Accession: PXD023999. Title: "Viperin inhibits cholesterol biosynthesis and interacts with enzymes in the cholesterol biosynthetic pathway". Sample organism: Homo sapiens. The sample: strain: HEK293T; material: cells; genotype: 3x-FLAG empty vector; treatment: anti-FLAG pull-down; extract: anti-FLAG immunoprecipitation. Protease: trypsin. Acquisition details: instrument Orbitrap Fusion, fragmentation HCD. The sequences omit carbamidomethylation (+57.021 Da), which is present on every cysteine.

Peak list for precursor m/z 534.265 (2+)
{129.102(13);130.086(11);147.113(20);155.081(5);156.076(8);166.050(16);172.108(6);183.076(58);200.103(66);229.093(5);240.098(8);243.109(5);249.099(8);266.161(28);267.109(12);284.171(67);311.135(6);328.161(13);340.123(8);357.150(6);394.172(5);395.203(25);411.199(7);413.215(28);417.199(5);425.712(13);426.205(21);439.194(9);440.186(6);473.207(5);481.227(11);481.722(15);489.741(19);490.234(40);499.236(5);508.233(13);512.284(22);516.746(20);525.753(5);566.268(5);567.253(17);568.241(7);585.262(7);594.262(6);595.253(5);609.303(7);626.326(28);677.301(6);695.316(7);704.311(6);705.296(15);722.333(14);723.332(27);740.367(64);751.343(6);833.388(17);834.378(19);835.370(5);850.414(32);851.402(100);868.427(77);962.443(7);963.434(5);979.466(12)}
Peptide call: AQQNNVEHK (prob. 99%)
Modified residues: none
Chemical formula: C43H70N16O16
Calculated monoisotopic mass: 1066.5156 Da
Bonds covered: 7 of 8
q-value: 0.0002
Taxon: Homo sapiens
Precursor neutral mass: 1066.515 Da
Order not shown by the fragments: A1-Q2
Labelled peaks:
129.102	y1-H2O
130.086	y1-NH3
147.113	y1
172.108	a2
183.076	b2-NH3
200.103	b2
229.093	internal NN
243.109	internal QN
249.099	internal EH-H2O
266.161	y2-H2O
267.109	internal EH
284.171	y2
311.135	b3-NH3
328.161	b3
357.150	internal QNN
395.203	y3-H2O
413.215	y3
425.712	y7-H2O²⁺
426.205	y7-NH3²⁺
489.741	y8-H2O²⁺
490.234	y8-NH3²⁺
512.284	y4
525.753	precursor-NH3²⁺
609.303	y5-NH3
626.326	y5
740.367	y6
850.414	y7-H2O
851.402	y7-NH3
868.427	y7
979.466	y8-NH3